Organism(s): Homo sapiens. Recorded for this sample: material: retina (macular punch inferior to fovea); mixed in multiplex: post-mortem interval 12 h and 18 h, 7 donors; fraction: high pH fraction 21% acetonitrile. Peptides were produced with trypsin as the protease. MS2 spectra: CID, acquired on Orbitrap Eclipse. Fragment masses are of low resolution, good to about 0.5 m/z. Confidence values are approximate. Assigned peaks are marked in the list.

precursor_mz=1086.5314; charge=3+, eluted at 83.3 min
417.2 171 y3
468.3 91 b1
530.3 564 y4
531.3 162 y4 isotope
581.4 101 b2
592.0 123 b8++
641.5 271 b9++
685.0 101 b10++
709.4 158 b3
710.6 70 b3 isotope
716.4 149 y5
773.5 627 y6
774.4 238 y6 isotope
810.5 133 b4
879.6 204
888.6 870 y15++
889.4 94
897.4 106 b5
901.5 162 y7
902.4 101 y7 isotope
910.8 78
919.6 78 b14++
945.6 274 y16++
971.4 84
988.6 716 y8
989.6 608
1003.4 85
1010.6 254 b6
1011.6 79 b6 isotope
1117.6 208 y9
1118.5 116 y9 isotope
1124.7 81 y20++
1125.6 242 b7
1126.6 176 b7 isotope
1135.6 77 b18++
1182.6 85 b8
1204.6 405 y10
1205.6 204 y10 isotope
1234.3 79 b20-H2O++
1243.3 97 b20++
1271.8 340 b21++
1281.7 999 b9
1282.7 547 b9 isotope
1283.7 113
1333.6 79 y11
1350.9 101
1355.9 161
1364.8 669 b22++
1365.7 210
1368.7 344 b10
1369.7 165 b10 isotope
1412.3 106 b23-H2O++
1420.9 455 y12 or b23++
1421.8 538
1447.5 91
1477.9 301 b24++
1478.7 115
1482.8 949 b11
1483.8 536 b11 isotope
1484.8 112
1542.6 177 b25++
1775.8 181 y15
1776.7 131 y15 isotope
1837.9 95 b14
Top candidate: (+304.21)-YLQTSLDGVSNPEESESESQGWLLER
Assignment confidence: 99%
Mods: a TMTpro tag on the N-terminus | Theoretical neutral mass: 3256.5696 Da | Precursor error: +0.8 ppm | Cleavages seen: 23 of 25 | Source protein: Peripherin-2 (PRPH2, P23942) | Neutral mass: 3256.572 Da | Order not fixed by the main ion series: P12-E14